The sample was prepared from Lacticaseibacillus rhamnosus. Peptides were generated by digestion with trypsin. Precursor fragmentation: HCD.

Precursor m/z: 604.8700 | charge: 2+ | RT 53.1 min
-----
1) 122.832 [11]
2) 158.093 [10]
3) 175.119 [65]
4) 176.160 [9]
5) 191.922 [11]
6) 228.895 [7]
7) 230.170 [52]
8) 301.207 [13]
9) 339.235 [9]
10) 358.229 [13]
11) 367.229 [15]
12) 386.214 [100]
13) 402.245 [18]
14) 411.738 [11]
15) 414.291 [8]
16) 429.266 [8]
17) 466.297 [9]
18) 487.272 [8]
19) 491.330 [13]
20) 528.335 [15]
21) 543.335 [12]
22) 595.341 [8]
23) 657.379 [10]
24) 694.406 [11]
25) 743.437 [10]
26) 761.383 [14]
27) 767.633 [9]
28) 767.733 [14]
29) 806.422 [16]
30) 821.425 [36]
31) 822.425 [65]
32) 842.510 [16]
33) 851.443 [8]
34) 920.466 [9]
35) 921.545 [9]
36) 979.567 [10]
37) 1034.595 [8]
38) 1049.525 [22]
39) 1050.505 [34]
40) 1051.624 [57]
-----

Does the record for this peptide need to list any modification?
Yes, record a TMT 6/10/11-plex tag on the N-terminus.

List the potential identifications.
(+229.16)-HVEVQVLR (confidence 99%)

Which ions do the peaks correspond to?
175.119 [y1] | 230.170 [intact tag] | 842.510 [y7] | 367.229 [b1] | 411.738 [b5 2+] | 694.406 [b4] | 158.093 [y1-NH3] | 743.437 [y6] | 466.297 [b2] | 339.235 [a1] | 921.545 [b6] | 595.341 [b3]

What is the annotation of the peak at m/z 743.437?
The ion observed at m/z 743.437 is y6. It represents the last 6 residues (EVQVLR), charge 1+.

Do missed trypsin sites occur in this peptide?
It has none.